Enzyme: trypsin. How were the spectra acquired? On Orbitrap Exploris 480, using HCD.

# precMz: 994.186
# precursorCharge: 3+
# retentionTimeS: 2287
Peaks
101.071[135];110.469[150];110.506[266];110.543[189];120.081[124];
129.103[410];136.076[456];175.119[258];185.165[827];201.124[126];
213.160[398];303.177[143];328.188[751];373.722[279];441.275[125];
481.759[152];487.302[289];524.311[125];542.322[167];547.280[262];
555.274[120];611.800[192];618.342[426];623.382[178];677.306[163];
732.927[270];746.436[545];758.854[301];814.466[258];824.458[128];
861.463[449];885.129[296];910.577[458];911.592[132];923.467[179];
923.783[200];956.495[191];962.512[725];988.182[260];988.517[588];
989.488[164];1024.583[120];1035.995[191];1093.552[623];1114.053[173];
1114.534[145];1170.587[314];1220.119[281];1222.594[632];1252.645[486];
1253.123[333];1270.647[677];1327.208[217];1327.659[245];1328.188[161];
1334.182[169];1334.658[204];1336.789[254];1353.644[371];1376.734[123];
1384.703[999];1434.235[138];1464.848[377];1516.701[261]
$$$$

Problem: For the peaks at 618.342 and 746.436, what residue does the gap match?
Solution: Gap of 128.094 observed, consistent with residue mass 128.095 for lysine (K).

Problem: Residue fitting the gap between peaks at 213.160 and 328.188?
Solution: The separation is 115.028, consistent with aspartate (D) at residue mass 115.027.

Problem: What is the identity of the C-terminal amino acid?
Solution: Arginine, R.

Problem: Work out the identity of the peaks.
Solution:
y1	175.119
y2	303.177
y4	487.302
y5	618.342
y6	746.436
y6(2+)	373.722
y7	861.463
y8	962.512
y8(2+)	481.759
y9	1093.552
y9(2+)	547.280
y10	1222.594
y10(2+)	611.800
y11	1353.644
y12	1516.701
y12(2+)	758.854
y17(2+)	1035.995
y18(2+)	1114.053
y19(2+)	1170.587
y20(2+)	1220.119
y21(2+)	1270.647
y22(3+)	885.129
y23(2+)	1384.703
y23(3+)	923.467
y24(2+)	1434.235
y24(3+)	956.495
b2	213.160
b3	328.188
b4	441.275
b5	542.322
b8	910.577
b12	1336.789
b13	1464.848
b13(2+)	732.927
b14(2+)	814.466
b5-18	524.311
b6-18	623.382
a2	185.165
prec-18(3+)	988.182
prec-17(3+)	988.517
internal TV	201.124
imm. Q	101.071
imm. Y	136.076

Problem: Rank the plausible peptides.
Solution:
- IVDLTVLRPESLQYMEMTDKMAIQR: 99%